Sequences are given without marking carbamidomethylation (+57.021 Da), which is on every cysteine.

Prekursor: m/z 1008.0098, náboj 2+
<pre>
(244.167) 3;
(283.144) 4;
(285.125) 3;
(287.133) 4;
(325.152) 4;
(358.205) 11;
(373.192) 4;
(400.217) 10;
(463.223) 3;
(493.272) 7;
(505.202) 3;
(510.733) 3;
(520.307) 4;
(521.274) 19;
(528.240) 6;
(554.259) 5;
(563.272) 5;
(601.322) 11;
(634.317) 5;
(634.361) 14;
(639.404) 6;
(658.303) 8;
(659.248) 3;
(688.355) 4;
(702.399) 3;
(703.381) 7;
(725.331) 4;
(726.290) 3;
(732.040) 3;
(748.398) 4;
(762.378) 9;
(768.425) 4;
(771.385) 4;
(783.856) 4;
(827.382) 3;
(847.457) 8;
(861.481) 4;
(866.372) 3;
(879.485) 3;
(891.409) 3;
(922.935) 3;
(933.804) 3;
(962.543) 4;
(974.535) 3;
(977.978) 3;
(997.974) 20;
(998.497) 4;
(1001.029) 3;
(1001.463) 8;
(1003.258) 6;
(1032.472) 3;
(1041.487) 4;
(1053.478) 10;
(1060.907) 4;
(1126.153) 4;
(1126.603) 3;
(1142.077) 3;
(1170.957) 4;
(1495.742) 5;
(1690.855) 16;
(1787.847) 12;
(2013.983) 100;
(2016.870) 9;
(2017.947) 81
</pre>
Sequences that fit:
1. [Gln->pyro-Glu]-QNVPVINITYDSSPEEVK (0.90)
PTMs: cyclisation to pyroglutamate on the N-terminus
Mass error: +7.7 ppm
Source protein: Epidermal growth factor receptor kinase substrate 8 (Eps8, Q08509)
Residues: 713-730
Residues the ladder does not order: Q1-V3, P4-V5, Y10-S12, P14-K18
Peak annotations: b3 = 325.152, b5 = 521.274, y5 = 601.322, y11 2+ = 634.317, b6 = 634.361, y6 = 688.355, b7 = 748.398, b8 = 861.481, b9 = 962.543, y9 = 1053.478, y15 = 1690.855

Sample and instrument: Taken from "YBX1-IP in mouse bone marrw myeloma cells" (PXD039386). Organism: Mus musculus. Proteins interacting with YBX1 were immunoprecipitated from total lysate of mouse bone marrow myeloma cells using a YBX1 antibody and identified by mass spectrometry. The sample: material: bone marrow myeloma cells; treatment: immunoprecipitation with anti-YBX1 antibody; extract: YBX1 immunoprecipitate, in-gel trypsin digest. Protease used: trypsin. The spectra come from Q Exactive HF, and fragmentation was by CID.